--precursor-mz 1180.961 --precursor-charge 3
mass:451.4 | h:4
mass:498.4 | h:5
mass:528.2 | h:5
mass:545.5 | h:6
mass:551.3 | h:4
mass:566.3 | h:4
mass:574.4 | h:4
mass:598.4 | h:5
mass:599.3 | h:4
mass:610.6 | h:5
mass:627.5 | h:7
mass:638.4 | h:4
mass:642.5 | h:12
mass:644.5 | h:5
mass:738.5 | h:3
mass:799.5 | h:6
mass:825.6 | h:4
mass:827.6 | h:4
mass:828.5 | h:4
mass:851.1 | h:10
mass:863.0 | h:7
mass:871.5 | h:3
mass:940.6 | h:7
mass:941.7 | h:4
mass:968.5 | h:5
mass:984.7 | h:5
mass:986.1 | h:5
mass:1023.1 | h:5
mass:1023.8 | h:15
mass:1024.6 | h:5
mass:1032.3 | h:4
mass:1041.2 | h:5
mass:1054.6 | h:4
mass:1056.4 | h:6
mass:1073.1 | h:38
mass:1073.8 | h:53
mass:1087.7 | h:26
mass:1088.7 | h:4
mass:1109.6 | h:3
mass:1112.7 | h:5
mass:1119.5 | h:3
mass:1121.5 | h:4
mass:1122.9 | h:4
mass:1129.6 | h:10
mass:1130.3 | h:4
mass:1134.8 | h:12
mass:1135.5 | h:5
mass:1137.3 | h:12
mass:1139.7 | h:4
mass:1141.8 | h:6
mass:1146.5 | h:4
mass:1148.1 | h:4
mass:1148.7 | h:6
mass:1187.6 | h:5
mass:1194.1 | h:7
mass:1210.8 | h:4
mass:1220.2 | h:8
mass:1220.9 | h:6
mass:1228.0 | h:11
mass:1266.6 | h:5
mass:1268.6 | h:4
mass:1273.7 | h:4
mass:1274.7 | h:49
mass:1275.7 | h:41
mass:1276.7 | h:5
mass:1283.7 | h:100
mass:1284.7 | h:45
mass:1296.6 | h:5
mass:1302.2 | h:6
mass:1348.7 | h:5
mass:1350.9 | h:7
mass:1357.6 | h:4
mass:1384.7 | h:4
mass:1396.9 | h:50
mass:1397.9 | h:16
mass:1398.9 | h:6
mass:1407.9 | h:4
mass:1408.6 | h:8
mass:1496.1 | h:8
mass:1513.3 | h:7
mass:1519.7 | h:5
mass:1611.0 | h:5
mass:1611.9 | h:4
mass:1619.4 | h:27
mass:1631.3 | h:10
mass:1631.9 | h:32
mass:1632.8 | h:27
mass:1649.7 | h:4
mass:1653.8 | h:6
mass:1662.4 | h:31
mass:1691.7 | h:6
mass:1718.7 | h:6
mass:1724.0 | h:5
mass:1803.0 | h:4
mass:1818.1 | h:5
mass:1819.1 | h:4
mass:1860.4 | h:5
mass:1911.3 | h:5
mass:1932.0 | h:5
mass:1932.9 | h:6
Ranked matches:
1. (+304.21)-FDGILGM(+15.99)GYPFISVNNVLPVFDNLM(+15.99)K(+304.21) (99%)
PTMs: an iTRAQ 8-plex tag on the N-terminus, oxidation on M7, oxidation on M25 and an iTRAQ 8-plex tag on K26; Chemical formula: C150[13C]14H254N36[15N]2O44S2; Explained intensity: 54%; Protein: Cathepsin D (Ctsd, A6HY44); Neutral mass: 3539.861 Da
Peak labels: 451.4 (y1), 598.4 (y2), 642.5 (y8 2+), 825.6 (y4), 851.1 (b13-H2O 2+), 940.6 (y5), 941.7 (y5 iso1), 1023.8 (b16 2+), 1054.6 (b7), 1073.1 (b17 2+), 1087.7 (y6), 1088.7 (y6 iso1), 1129.6 (b18 2+), 1228.0 (b20 2+), 1274.7 (b9), 1275.7 (b9 iso1), 1283.7 (y8), 1284.7 (y8 iso1), 1396.9 (y9), 1397.9 (y9 iso1), 1496.1 (y10), 1631.9 (b12), 1632.8 (b12 iso1), 1724.0 (y12), 1818.1 (b14), 1819.1 (b14 iso1), 1932.0 (b15), 1932.9 (b15 iso1)

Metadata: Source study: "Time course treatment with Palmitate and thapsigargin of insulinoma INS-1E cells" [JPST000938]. This one is from Rattus rattus. Proteolysis: trypsin. How were the spectra acquired? On LTQ Orbitrap Velos, using CID. Expect fragment mass errors of up to 0.5 m/z.